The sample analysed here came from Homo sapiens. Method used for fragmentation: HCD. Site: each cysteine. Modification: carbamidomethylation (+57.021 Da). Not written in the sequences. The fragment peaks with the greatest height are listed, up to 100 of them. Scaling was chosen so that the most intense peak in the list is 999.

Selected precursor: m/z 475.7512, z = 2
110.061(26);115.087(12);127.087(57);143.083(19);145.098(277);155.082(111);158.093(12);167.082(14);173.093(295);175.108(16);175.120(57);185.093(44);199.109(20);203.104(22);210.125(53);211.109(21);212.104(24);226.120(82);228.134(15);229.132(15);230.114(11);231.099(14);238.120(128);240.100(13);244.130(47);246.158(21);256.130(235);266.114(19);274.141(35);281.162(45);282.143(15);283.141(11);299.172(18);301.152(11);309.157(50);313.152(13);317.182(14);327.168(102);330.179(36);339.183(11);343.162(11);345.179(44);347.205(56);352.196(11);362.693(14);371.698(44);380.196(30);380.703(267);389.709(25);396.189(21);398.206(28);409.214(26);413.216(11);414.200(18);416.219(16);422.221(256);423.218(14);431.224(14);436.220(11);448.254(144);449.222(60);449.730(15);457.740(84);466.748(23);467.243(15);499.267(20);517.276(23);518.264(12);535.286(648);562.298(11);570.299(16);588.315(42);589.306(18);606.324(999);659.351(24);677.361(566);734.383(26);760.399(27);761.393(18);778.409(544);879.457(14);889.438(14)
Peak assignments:
175.120 → y1 +R
246.158 → y2 +A
347.205 → y3 +T
448.254 → y4 +T
535.286 → y5 +S
606.324 → y6 +A
677.361 → y7 +A
339.183 → y7 2+
778.409 → y8 +T
389.709 → y8 2+
879.457 → y9 +T
173.093 → b2 +AT
274.141 → b3 +T
345.179 → b4 +A
416.219 → b5 +A
158.093 → y1-NH3
229.132 → y2-NH3
330.179 → y3-NH3
431.224 → y4-NH3
517.276 → y5-H2O
518.264 → y5-NH3
588.315 → y6-H2O
659.351 → y7-H2O
760.399 → y8-H2O
380.703 → y8-H2O 2+
155.082 → b2-H2O
256.130 → b3-H2O
327.168 → b4-H2O
398.206 → b5-H2O
145.098 → a2
317.182 → a4
466.748 → precursor-H2O 2+
467.243 → precursor-NH3 2+
115.087 → int AA-CO
143.083 → int AA
175.108 → int TT-CO
185.093 → int TT-H2O
203.104 → int TT
212.104 → int AAS-H2O
226.120 → int TAA-H2O
230.114 → int AAS
244.130 → int TAA
Assignment: ATTAASTTAR
Probability: 99%
Lower-ranked matches: none
Formula: C37H67N13O16; Precursor mass error: +5.2 ppm; Intensity explained: 80%; Backbone bonds with an ion: 9 of 9; From protein: Mucin-like protein 1 (MUCL1, Q96DR8); Protein positions: 61-70; Species: Homo sapiens; Observed mass: 949.488 Da; Residues whose order the peaks leave open: none